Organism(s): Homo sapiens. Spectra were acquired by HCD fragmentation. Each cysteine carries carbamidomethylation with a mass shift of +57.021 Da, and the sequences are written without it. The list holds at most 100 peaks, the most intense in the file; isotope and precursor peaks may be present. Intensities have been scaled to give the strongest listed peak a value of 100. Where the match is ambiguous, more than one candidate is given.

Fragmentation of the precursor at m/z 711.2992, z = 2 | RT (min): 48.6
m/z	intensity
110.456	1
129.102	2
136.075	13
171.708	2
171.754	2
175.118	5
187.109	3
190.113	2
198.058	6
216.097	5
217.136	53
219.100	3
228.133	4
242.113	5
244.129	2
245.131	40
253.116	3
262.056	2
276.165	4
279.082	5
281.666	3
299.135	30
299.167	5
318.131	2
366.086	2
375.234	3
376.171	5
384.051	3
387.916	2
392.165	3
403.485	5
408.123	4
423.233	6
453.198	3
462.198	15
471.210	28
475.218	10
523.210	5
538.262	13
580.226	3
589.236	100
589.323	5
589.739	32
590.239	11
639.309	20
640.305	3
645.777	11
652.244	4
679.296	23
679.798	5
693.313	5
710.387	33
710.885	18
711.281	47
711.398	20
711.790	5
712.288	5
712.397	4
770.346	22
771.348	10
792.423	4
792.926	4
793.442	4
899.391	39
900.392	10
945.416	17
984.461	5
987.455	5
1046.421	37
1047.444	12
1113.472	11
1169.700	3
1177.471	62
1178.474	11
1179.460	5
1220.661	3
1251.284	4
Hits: {"MIMM[+15.9949]EMTDFTR": "near certain, 99%"}
Modifications: oxidation on M4
Precursor mass error: -1.4 ppm
Share of listed intensity explained: 60%
Bond coverage: 10 of 10
Residues whose order the peaks leave open: none
Annotated peaks:
175.12,y1
217.14,a2
245.13,b2
276.17,y2
279.08,internal MM[+15.9949]
376.17,b3
392.17,internal IMM[+15.9949]
408.12,internal MM[+15.9949]E
423.23,y3
523.21,b4
538.26,y4
580.23,y9-H2O 2+
589.24,y9 2+
589.74,y9 2+ isotope
590.24,y9 2+ 2nd isotope
639.31,y5
645.78,y10 2+
652.24,b5
679.30,prec-CH4SO 2+
679.80,prec-CH4SO 2+ isotope
770.35,y6
771.35,y6 isotope
899.39,y7
900.39,y7 isotope
1046.42,y8
1113.47,y9-CH4SO
1177.47,y9
1178.47,y9 isotope